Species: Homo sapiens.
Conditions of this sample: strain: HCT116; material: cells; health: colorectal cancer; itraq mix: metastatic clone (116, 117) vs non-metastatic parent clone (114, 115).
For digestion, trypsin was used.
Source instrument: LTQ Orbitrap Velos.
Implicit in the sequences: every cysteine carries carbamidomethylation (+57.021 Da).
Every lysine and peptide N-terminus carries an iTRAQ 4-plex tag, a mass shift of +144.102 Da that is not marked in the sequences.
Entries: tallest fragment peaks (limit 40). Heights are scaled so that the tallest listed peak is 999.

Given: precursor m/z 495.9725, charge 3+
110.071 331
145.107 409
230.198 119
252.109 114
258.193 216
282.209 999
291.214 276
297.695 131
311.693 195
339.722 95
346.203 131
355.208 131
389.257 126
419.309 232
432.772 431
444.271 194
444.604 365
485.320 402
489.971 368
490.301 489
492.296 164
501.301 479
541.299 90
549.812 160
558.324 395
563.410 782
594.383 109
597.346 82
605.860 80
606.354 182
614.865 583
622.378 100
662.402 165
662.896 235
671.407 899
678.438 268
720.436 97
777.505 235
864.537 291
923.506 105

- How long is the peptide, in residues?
  It contains 9 residues.

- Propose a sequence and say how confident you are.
  1. ILNHSVDKK, good, 90%
2. IINHSVDKK, speculative, 5%
I/L variants: identical fragment masses.

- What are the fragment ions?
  [(291.214, "y1"), (563.410, "y2"), (282.209, "y2++"), (678.438, "y3"), (339.722, "y3++"), (777.505, "y4"), (389.257, "y4++"), (864.537, "y5"), (432.772, "y5++"), (501.301, "y6++"), (558.324, "y7++"), (614.865, "y8++"), (258.193, "b1"), (485.320, "b3"), (622.378, "b4"), (311.693, "b4++"), (355.208, "b5++"), (923.506, "b7"), (492.296, "y6-H2O++"), (549.812, "y7-NH3++"), (605.860, "y8-H2O++"), (606.354, "y8-NH3++"), (346.203, "b5-H2O++"), (230.198, "a1"), (594.383, "a4"), (489.971, "p-H2O+++"), (490.301, "p-NH3+++"), (252.109, "internal NH"), (110.071, "H immonium"), (145.107, "whole tag")]

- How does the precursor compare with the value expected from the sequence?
  Error -5.6 ppm vs. calculated m/z 495.9753.

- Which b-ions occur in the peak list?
  b1, b3, b4, b5 and b7.

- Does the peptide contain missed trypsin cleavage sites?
  1 missed, following K8.